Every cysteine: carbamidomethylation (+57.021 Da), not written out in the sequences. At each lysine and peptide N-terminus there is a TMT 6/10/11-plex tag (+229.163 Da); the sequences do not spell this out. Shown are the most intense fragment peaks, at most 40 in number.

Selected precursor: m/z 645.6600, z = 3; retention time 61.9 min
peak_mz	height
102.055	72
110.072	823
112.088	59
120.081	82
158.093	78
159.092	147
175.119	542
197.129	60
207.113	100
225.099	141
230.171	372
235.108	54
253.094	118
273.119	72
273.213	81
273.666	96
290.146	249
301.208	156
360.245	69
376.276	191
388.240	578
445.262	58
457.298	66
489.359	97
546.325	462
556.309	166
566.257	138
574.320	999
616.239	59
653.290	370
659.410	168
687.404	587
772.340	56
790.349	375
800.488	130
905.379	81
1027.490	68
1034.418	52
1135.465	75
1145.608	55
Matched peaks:
* 175.119 = y1
* 290.146 = y2
* 566.257 = y4
* 653.290 = y5
* 790.349 = y6
* 905.379 = y7
* 1034.418 = y8
* 1135.465 = y9
* 301.208 = b1
* 388.240 = b2
* 574.320 = b3
* 687.404 = b4
* 800.488 = b5
* 1145.608 = b8
* 158.093 = y1-17
* 273.119 = y2-17
* 772.340 = y6-18
* 556.309 = b3-18
* 273.213 = a1
* 360.245 = a2
* 546.325 = a3
* 659.410 = a4
* 207.113 = int SF-28
* 225.099 = int HS
* 235.108 = int SF
* 253.094 = int DH
* 102.055 = imm E
* 110.072 = imm H
* 112.088 = imm R-17
* 120.081 = imm F
* 159.092 = imm W
* 230.171 = whole tag
Leading candidate: ASWILTEDHSFEDR
Certainty: strong, 90%
Elemental formula: C83[13C]4H128N21[15N]O28
Precursor mass error: +10.8 ppm
Intensity explained: 92%
Bond coverage: 12 of 13

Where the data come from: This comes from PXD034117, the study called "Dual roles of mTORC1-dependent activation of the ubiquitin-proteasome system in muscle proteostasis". Taxon: Mus musculus. Sample details: material: skeletal muscle. Proteolysis: trypsin. The instrument in this experiment was Q Exactive HF.